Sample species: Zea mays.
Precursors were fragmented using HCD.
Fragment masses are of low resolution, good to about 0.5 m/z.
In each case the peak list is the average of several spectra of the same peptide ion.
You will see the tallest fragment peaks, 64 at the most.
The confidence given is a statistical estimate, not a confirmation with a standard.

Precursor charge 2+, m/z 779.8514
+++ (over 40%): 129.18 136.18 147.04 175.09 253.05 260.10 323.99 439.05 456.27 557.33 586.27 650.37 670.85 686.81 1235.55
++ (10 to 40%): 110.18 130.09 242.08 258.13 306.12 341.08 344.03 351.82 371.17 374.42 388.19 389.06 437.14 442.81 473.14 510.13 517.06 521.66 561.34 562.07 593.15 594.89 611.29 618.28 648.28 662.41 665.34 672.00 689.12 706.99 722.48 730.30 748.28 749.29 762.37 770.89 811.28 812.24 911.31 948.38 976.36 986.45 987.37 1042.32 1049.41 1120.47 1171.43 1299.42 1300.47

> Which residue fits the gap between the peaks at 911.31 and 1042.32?
Here the gap is 131.01, a match for methionine (M) with its residue mass of 131.04.

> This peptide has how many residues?
Residue count: 13.

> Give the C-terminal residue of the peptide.
Lysine (K).

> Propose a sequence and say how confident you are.
1) DAHDATHYMEQIK: 0.99

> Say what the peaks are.
650.37 = b11(2+), 686.81 = y11(2+), 586.27 = b10(2+), 323.99 = b3, 439.05 = b4, 147.04 = y1, 1235.55 = y10, 456.27 = b8(2+), 260.10 = y2, 136.18 = Imm-Y, 611.29 = b6, 770.89 = parent-H2O(2+), 306.12 = b3-H2O or b6(2+), 110.18 = Imm-H, 948.38 = y7, 1299.42 = b11, 1120.47 = y9, 510.13 = b5, 811.28 = y6, 521.66 = b9(2+), 1171.43 = b10, 593.15 = b6-H2O, 648.28 = y5, 748.28 = b7, 722.48 = y12(2+), 911.31 = b8, 388.19 = y3, 730.30 = b7-H2O, 618.28 = y10(2+), 1049.41 = y8, 1300.47 = b11 isotope, 371.17 = y3-NH3, 1042.32 = b9, 242.08 = y2-H2O, 812.24 = y6 isotope

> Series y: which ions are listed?
y1, y2, y3, y5, y6, y7, y8, y9, y10, y11 and y12.